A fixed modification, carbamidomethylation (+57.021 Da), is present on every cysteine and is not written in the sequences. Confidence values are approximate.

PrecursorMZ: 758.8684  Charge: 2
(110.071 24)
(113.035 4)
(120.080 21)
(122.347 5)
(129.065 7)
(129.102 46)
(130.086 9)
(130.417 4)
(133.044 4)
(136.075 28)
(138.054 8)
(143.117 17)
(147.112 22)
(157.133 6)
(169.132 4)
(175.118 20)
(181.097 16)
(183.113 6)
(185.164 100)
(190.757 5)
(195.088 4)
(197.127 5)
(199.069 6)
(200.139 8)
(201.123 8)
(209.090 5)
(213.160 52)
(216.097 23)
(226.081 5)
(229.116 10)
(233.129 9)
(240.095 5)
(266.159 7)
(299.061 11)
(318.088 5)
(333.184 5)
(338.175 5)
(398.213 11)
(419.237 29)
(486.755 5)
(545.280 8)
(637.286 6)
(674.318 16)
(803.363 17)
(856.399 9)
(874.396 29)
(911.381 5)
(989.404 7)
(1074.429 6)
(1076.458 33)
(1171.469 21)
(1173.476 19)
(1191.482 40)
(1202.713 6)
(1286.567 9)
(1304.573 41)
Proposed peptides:
1. LVLDSDAEEFGGHK | 0.99
Precursor error: +1.1 ppm
Intensity explained: 63%
Bond coverage: 9 of 13
Source protein: 1,4-alpha-glucan branching enzyme (MEDL_23370, A0A8S3RKR2)
Residues: 637-650
Species: Mytilus edulis
Observed mass: 1515.722 Da
Peaks accounted for:
(110.071 24) <imm. H>
(113.035 4) <n/a>
(120.080 21) <imm. F>
(122.347 5) <n/a>
(129.065 7) <n/a>
(129.102 46) <y_1-H2O>
(130.086 9) <y_1-NH3>
(130.417 4) <n/a>
(133.044 4) <n/a>
(136.075 28) <n/a>
(138.054 8) <n/a>
(143.117 17) <n/a>
(147.112 22) <y_1>
(157.133 6) <n/a>
(169.132 4) <n/a>
(175.118 20) <n/a>
(181.097 16) <n/a>
(183.113 6) <n/a>
(185.164 100) <a_2>
(190.757 5) <n/a>
(195.088 4) <internal GH>
(197.127 5) <n/a>
(199.069 6) <n/a>
(200.139 8) <n/a>
(201.123 8) <internal LD-CO>
(209.090 5) <n/a>
(213.160 52) <b_2>
(216.097 23) <n/a>
(226.081 5) <n/a>
(229.116 10) <internal LD>
(233.129 9) <n/a>
(240.095 5) <n/a>
(266.159 7) <y_2-H2O>
(299.061 11) <n/a>
(318.088 5) <n/a>
(333.184 5) <n/a>
(338.175 5) <n/a>
(398.213 11) <y_4>
(419.237 29) <n/a>
(486.755 5) <n/a>
(545.280 8) <y_5>
(637.286 6) <n/a>
(674.318 16) <y_6>
(803.363 17) <y_7>
(856.399 9) <y_8-H2O>
(874.396 29) <y_8>
(911.381 5) <n/a>
(989.404 7) <n/a>
(1074.429 6) <n/a>
(1076.458 33) <y_10>
(1171.469 21) <n/a>
(1173.476 19) <y_11-H2O>
(1191.482 40) <y_11>
(1202.713 6) <n/a>
(1286.567 9) <y_12-H2O>
(1304.573 41) <y_12>

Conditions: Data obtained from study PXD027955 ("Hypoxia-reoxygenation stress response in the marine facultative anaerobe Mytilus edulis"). The sample under study is from Mytilus edulis. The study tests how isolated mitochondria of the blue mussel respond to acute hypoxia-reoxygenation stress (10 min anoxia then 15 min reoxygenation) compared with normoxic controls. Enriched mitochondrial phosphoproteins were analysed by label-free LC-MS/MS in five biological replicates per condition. Recorded for this sample: material: digestive gland mitochondria; extract: phosphoprotein enrichment; treatment: hypoxia-reoxygenation (10 min anoxia, 15 min reoxygenation). Digest: trypsin. These spectra were measured on Q Exactive.